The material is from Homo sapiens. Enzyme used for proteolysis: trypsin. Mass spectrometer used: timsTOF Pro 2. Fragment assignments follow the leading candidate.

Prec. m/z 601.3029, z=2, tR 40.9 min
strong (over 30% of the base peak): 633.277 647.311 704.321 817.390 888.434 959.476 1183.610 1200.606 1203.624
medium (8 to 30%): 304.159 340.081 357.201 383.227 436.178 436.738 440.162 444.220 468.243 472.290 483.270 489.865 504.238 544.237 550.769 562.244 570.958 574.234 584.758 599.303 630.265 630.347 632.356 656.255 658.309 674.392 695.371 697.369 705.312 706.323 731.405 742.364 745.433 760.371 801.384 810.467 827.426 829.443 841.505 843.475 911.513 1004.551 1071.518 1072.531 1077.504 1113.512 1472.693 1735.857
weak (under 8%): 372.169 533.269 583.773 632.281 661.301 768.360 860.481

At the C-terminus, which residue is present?
Arginine, symbol R.

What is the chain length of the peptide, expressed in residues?
11 residues long.

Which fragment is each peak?
y2 +ER 304.159
y4 +AE 504.238
y5 +E 633.277
y6 +A 704.321
y7 +I 817.390
y8 +A 888.434
y9 +A 959.476

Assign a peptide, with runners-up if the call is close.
{"LEAAIAEAEER": 0.99}

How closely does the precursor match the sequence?
Calculated m/z 601.3066 implies an error of -6.1 ppm.

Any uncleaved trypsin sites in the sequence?
Count: 0.